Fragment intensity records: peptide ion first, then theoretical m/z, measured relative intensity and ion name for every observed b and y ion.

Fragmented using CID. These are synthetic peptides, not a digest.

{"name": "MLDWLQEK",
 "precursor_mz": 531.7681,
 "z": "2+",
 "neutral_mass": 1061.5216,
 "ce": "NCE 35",
 "ms2": [[245.132, 17, "b2"], [276.155, 3, "y2"], [360.159, 11, "b3"], [404.214, 8, "y3"], [466.248, 3, "y7^2+"], [517.298, 11, "y4"], [546.238, 4, "b4"], [659.322, 6, "b5"], [703.377, 18, "y5"], [787.381, 3, "b6"], [818.404, 100, "y6"], [916.423, 3, "b7"], [931.488, 15, "y7"]]}

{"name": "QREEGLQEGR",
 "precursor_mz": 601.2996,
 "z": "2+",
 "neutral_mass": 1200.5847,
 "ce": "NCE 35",
 "ms2": [[232.140, 81, "y2"], [285.167, 12, "b2"], [361.183, 16, "y3"], [414.210, 9, "b3"], [421.212, 6, "b7^2+"], [459.220, 3, "y8^2+"], [485.733, 3, "b8^2+"], [489.242, 22, "y4"], [514.244, 6, "b9^2+"], [537.270, 19, "y9^2+"], [543.252, 50, "b4"], [659.347, 100, "y6"], [713.358, 12, "b6"], [788.390, 34, "y7"], [841.416, 22, "b7"], [917.432, 53, "y8"], [970.459, 91, "b8"], [1027.480, 22, "b9"]]}

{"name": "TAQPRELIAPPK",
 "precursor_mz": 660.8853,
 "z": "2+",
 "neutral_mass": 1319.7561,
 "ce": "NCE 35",
 "ms2": [[244.166, 9, "y2"], [341.218, 44, "y3"], [342.177, 5, "b6^2+"], [412.255, 10, "y4"], [490.780, 2, "b9^2+"], [510.814, 4, "y9^2+"], [525.340, 3, "y5"], [539.306, 4, "b10^2+"], [554.305, 1, "b5"], [574.843, 6, "y10^2+"], [587.833, 3, "b11^2+"], [638.424, 10, "y6"], [683.347, 2, "b6"], [796.431, 3, "b7"], [909.515, 20, "b8"], [980.552, 100, "b9"], [1020.620, 6, "y9"], [1077.605, 4, "b10"]]}